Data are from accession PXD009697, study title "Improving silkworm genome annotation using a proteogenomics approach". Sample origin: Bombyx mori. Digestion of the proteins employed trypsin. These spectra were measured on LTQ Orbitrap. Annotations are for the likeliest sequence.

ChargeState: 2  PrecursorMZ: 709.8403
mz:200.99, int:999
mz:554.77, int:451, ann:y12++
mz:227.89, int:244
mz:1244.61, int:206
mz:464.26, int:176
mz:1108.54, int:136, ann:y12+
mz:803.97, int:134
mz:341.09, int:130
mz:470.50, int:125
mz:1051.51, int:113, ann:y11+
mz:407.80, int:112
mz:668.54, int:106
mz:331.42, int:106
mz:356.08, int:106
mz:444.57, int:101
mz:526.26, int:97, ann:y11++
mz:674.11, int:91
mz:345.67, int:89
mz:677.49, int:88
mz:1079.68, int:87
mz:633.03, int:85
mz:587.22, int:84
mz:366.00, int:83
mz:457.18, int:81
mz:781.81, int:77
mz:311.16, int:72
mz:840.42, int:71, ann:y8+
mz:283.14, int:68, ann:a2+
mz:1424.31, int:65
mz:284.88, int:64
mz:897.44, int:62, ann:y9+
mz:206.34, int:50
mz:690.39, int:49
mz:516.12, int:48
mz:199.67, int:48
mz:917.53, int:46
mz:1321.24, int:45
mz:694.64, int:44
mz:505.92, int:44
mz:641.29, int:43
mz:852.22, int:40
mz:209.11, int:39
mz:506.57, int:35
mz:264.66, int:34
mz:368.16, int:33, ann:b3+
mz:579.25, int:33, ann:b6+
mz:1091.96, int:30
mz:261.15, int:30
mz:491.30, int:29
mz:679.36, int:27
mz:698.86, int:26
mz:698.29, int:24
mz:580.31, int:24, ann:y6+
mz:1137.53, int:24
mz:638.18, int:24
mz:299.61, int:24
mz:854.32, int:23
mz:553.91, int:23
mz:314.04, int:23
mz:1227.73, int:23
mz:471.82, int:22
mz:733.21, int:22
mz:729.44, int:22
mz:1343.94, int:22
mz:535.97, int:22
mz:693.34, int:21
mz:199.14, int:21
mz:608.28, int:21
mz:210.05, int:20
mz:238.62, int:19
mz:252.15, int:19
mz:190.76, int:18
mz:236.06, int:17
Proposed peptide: FYGPGGPYSAFAGK [high]
Elemental formula: C69H91N15O18; Error: -0.4 ppm; Share of listed intensity explained: 19%; Cleavages seen: 5 of 13; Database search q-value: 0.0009; Protein match: Cytochrome b5 heme-binding domain-containing protein (A0A8R2R2Y2); Location: 92-105; Measured neutral mass: 1417.666 Da; Order not fixed by the main ion series: F1-Y2, P4-G5, P7-Y8, S9-K14